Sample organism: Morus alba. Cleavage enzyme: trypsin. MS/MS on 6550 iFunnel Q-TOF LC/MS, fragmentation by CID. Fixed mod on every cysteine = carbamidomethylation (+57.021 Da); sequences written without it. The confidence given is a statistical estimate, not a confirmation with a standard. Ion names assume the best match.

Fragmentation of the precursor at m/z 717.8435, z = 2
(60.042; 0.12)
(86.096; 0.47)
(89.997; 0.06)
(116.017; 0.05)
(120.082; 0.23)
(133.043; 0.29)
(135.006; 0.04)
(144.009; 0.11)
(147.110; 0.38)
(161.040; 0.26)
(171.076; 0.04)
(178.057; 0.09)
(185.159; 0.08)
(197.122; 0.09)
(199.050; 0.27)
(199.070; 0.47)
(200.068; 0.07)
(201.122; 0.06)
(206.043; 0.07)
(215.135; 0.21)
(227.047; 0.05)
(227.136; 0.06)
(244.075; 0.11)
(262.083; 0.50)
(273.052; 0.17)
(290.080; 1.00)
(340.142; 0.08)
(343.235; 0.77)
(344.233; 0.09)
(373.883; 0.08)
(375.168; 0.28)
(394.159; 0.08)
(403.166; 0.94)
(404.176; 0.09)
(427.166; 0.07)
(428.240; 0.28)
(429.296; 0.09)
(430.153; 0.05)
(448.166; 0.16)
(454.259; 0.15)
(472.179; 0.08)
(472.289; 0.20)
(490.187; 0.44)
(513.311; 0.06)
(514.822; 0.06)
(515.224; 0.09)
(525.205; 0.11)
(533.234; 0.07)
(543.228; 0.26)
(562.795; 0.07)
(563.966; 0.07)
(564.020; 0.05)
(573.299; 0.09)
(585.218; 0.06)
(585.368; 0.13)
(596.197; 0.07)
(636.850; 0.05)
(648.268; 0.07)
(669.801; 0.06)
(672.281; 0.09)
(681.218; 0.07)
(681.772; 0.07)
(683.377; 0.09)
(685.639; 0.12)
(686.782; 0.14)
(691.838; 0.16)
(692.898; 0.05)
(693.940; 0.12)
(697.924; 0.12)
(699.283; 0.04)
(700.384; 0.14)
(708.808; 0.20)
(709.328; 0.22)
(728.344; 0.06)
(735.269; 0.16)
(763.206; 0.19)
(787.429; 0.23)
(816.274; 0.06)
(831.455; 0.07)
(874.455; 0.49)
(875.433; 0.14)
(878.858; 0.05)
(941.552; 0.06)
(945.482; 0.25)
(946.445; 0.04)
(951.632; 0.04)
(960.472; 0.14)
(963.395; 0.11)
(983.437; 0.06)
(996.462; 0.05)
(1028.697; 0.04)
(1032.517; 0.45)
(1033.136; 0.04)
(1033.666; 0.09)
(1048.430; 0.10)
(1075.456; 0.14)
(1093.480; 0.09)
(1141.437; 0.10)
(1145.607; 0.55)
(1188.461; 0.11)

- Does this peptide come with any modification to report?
  None.

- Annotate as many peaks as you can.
  147.110 (y1+ +K), 343.235 (y3+ +PV), 585.368 (y5+ +LE), 700.384 (y6+ +D), 787.429 (y7+ +S), 874.455 (y8+ +S), 945.482 (y9+ +A), 1032.517 (y10+ +S), 1145.607 (y11+ +I), 573.299 (y11++), 290.080 (b2+ +CE), 403.166 (b3+ +I), 490.187 (b4+ +S), 648.268 (b6+ +AS), 963.395 (b9+ +SDL), 454.259 (y4-H2O+), 472.179 (b4-H2O+), 543.228 (b5-H2O+), 133.043 (a1+), 262.083 (a2+), 375.168 (a3+), 709.328 (p-NH3++), 201.122 (IS internal), 86.096 (Imm-L/I)

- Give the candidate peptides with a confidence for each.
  {"CEISASSDLEPVK": "99%"}

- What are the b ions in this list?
  b2, b3, b4, b6 and b9.

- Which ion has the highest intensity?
  The peak at m/z 290.080 is the ion b2+, which here means the first 2 residues (CE), charge 1+.

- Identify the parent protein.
  Pectinesterase (L484_012896, W9S4J9, Morus notabilis), residues 437 to 449.

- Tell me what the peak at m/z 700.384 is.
  The peak at m/z 700.384 is the ion y6+, which here means the last 6 residues (DLEPVK), charge 1+.